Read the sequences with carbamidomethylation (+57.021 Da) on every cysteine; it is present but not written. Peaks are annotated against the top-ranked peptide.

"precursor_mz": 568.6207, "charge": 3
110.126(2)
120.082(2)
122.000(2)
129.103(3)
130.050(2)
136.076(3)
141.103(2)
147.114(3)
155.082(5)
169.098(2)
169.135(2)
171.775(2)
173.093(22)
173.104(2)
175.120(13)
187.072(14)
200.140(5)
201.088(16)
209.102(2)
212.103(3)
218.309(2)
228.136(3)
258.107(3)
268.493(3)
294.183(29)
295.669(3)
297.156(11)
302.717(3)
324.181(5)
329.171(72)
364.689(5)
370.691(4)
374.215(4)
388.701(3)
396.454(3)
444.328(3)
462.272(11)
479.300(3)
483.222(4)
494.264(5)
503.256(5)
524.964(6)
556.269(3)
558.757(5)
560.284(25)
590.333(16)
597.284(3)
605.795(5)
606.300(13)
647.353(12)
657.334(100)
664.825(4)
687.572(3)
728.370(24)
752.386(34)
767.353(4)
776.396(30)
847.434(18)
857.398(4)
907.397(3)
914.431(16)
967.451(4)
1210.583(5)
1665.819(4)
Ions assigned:
175.12	y1 +R
374.22	y3 +QA
503.26	y4 +E
560.28	y5 +G
657.33	y6 +P
329.17	y6^2+
728.37	y7 +A
364.69	y7^2+
914.43	y9 +GE
1210.58	y12 +PAQ
605.80	y12^2+
752.39	y15^2+ +PPV
201.09	b2 +AE
494.26	b5 +PPV
847.43	b9
597.28	y12-NH3^2+
173.09	a2
141.10	internal PA-CO
155.08	internal PG
169.10	internal PA
187.07	internal GE
258.11	internal EQ
294.18	internal PPV
297.16	internal PAQ
462.27	internal PPVPA
483.22	internal PAQGE
590.33	internal PPVPAQ
Possible identities:
1) AEPPVPAQGEAPGEQAR, near certain
Mods: none
Formula: C72H114N22O26
Monoisotopic mass: 1702.8275 Da
Precursor error: +7.5 ppm
Matched intensity: 74%
Backbone bonds with an ion: 10 of 16
Species: Homo sapiens
Neutral mass: 1702.840 Da

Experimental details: Organism: Homo sapiens. Spectra were acquired by HCD fragmentation.